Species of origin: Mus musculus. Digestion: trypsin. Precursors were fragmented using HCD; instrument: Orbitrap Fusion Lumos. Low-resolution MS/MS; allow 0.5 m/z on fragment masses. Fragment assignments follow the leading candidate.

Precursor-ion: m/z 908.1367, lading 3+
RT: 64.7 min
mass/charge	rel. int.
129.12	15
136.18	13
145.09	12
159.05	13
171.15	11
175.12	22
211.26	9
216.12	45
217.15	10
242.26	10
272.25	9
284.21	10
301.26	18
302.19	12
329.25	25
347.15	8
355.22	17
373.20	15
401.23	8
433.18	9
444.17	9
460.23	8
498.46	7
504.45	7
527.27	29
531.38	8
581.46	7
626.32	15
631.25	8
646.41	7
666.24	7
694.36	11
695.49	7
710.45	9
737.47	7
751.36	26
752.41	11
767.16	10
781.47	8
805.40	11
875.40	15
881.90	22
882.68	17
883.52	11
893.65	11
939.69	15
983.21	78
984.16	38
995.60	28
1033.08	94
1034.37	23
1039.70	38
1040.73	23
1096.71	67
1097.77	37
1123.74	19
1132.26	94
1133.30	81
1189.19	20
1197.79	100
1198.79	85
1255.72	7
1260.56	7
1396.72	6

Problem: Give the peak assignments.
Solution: {"b2": 145.09, "y1": 175.12, "b3": 216.12, "a4": 301.26, "b4": 329.25, "b5": 460.23, "b6": 531.38, "y11 2+": 646.41, "y12 2+": 710.45, "y13 2+": 767.16, "y15 2+": 881.90, "y8": 893.65, "y16 2+": 939.69, "y17 2+": 983.21, "y18 2+": 1039.70, "y19 2+": 1096.71, "y20 2+": 1132.26, "y21 2+": 1197.79}

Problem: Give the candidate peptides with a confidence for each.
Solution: SGAIMANLSDTEIQREIGISNPLHR - very high, 99%